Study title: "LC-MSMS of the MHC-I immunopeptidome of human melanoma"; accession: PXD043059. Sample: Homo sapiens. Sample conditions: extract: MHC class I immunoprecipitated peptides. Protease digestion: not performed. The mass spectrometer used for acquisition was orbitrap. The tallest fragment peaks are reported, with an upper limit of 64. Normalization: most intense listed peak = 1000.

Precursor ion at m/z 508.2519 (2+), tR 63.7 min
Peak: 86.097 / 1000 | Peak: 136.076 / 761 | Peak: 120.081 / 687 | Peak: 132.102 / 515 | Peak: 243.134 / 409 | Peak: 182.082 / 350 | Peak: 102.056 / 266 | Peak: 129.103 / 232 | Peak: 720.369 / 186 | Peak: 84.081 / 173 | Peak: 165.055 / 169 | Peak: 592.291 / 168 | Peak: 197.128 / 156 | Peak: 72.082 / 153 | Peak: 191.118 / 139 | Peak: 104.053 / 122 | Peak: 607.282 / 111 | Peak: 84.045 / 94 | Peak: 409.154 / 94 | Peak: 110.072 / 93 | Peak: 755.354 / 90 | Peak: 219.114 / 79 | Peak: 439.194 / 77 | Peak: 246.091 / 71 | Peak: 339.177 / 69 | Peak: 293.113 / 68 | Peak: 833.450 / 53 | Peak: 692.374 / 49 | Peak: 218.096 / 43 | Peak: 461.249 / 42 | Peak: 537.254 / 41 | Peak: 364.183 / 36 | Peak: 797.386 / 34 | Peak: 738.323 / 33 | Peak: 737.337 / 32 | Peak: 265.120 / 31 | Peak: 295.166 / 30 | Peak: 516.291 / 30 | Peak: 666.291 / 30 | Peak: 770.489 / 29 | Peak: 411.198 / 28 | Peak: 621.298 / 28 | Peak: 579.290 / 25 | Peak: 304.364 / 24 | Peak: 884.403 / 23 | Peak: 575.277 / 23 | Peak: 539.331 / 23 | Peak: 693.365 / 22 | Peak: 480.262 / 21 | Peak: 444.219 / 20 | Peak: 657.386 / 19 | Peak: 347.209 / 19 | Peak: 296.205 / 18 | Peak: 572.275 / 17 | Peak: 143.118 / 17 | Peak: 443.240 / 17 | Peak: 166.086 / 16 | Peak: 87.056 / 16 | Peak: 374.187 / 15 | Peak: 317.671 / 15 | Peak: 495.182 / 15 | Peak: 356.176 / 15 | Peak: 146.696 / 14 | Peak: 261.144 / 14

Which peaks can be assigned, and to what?
84.045 imm E-H2O, 84.081 imm K-NH3, 86.097 imm L/I, 87.056 imm N, 102.056 imm E, 104.053 imm M, 120.081 imm F, 132.102 y1+, 136.076 imm Y, 191.118 a2+, 218.096 internal NM-CO, 219.114 b2+, 243.134 y2-H2O+, 246.091 internal NM, 261.144 y2+, 265.120 internal YE-CO, 293.113 internal YE, 347.209 b3+, 374.187 internal KNM, 409.154 internal NMY, 443.240 b4-H2O+, 444.219 b4-NH3+, 461.249 b4+, 592.291 b5+, 737.337 b6-H2O+, 738.323 b6-NH3+, 755.354 b6+, 797.386 y6+, 884.403 b7+

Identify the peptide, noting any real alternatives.
FAKNMYEL - 99%

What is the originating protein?
Eukaryotic translation initiation factor 3 subunit F (EIF3F, O00303), residues 152 to 159.

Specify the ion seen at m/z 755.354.
The peak at m/z 755.354 is the ion b6+, which here means the first 6 residues (FAKNMY), charge 1+.

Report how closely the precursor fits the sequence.
A theoretical m/z of 508.2495 puts the error at +4.7 ppm.